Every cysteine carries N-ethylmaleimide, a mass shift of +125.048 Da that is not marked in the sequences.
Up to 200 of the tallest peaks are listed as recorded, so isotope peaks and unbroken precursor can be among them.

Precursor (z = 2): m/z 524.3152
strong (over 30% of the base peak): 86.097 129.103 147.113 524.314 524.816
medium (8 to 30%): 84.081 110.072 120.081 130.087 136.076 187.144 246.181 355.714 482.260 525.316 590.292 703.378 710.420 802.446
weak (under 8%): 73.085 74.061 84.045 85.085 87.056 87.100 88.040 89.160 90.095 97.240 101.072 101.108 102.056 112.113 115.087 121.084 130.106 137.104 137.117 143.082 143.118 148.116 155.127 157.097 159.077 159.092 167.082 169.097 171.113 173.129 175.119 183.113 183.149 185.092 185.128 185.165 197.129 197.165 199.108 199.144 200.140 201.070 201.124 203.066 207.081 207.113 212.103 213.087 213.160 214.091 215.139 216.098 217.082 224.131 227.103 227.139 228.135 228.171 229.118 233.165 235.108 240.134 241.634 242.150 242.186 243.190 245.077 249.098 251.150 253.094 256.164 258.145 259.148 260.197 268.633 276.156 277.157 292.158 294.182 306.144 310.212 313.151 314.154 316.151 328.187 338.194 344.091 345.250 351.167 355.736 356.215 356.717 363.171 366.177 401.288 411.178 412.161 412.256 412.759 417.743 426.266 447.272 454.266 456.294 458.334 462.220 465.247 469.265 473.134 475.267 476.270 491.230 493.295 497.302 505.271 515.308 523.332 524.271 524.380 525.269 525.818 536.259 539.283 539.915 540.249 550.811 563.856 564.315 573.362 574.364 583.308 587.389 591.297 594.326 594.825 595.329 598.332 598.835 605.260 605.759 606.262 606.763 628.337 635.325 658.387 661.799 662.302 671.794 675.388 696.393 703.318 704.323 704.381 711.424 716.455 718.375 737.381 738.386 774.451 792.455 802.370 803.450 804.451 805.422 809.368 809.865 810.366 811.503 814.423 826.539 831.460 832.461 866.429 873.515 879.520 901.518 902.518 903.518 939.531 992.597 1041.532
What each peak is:
y1: 147.113
y2: 246.181
y3: 345.250
y4: 458.334
y5: 573.362
y6: 710.420
y6++: 355.714
y7++: 412.256
b4: 475.267
b5: 590.292
b6: 703.378
b7: 802.446
b8: 901.518
y1-H2O: 129.103
y1-NH3: 130.087
y2-H2O: 228.171
b2-H2O: 207.113
a1: 84.045
a2: 197.129
a3: 310.212
a4: 447.272
a6: 675.388
a7: 774.451
a8: 873.515
precursor-H2O++: 515.308
precursor++: 524.314
IV-CO internal: 185.165
VV internal: 199.144
DI-CO internal: 201.124
IV internal: 213.160
DI internal: 229.118
IH internal: 251.150
HD internal: 253.094
DIV internal: 328.187
IHD internal: 366.177
HDIV internal: 465.247
K-NH3 immonium: 84.081
L/I immonium: 86.097
D immonium: 88.040
Q immonium: 101.072
K immonium: 101.108
H immonium: 110.072
K-NH3 immonium isotope: 85.085
L/I immonium isotope: 87.100
y1-H2O isotope: 130.106
y1 isotope: 148.116
y6++ isotope: 356.215
y6++ 2nd isotope: 356.717
y7++ isotope: 412.759
b4 isotope: 476.270
precursor++ isotope: 524.816
precursor++ 2nd isotope: 525.316
precursor++ 3rd isotope: 525.818
y5 isotope: 574.364
b5 isotope: 591.297
b6 isotope: 704.381
y6 isotope: 711.424
b7 isotope: 803.450
b7 2nd isotope: 804.451
b8 isotope: 902.518
b8 2nd isotope: 903.518
Best hit: [Gln->pyro-Glu]-QLIHDIVVK 99%
Formula: C49H82N12O13 | Monoisotopic mass: 1046.6124 Da | Error: +3.3 ppm | Matched intensity: 67% | Bonds covered: 7 of 8 | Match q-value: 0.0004 | Stretches of unproven order: Q1-L2

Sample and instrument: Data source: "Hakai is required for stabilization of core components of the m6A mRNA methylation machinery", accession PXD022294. Species of origin: Drosophila melanogaster. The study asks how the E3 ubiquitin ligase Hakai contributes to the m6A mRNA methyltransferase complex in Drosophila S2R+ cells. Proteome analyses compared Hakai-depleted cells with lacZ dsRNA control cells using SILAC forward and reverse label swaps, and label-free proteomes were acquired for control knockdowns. Experimental condition: strain: S2R+; material: cells; silac mix: Hakai knockdown (heavy) vs lacZ control knockdown (light), forward. Peptides were generated by digestion with trypsin. Spectra were acquired by HCD fragmentation; the instrument was Q Exactive Plus.